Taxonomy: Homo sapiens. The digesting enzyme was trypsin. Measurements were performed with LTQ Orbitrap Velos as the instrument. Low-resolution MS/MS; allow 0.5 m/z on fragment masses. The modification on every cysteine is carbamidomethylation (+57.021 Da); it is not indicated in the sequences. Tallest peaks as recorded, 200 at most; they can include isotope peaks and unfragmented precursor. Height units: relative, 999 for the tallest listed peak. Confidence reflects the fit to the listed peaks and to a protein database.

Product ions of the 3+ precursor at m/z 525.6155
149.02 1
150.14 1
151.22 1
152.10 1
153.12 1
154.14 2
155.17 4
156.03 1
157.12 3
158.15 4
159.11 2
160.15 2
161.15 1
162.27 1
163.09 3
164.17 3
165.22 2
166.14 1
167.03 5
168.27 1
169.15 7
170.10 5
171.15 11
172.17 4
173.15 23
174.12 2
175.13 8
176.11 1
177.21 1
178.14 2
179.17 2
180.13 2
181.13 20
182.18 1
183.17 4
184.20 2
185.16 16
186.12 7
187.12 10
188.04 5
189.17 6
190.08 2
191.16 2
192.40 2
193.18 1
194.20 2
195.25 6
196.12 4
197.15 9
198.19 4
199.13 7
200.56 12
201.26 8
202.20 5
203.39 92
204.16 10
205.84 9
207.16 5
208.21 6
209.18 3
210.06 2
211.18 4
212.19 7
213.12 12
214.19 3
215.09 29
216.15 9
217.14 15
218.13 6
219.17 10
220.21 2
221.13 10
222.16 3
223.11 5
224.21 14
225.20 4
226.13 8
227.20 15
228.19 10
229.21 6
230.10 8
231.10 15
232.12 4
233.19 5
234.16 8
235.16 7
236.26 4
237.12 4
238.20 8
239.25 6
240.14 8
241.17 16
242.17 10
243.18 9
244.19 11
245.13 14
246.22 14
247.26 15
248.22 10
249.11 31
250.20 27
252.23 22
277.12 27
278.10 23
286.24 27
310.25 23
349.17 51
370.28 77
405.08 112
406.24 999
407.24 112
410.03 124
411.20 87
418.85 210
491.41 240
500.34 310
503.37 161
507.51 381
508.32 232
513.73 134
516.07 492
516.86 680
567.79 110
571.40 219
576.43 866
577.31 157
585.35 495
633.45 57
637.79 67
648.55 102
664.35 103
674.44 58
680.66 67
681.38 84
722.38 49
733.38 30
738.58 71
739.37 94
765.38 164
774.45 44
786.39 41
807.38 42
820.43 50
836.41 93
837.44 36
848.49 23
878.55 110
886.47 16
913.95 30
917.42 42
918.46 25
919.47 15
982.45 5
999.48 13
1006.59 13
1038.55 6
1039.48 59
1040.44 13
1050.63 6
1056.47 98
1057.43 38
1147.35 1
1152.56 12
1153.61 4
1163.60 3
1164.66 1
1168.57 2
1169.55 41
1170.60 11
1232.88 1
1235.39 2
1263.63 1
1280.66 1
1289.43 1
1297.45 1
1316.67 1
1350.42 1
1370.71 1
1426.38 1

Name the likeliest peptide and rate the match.
LTR(+6.02)DETNYGIPQR(+6.02)
Certainty: 0.99

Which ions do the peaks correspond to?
[(406.24, "y3"), (576.43, "y5"), (585.35, "b10^2"), (500.34, "b8^2"), (491.41, "b8-H2O^2"), (418.85, "b7^2"), (577.31, "y5 isotope"), (410.03, "b7-H2O^2 or b7-NH3^2"), (407.24, "y3 isotope"), (1056.47, "b9"), (739.37, "y6"), (836.41, "b7"), (370.28, "y6^2"), (1039.48, "b9-NH3"), (349.17, "a3"), (1169.55, "b10"), (1057.43, "b9 isotope"), (837.44, "b7 isotope"), (215.09, "b2"), (181.13, "y1"), (1040.44, "b9-NH3 isotope"), (1170.60, "b10 isotope")]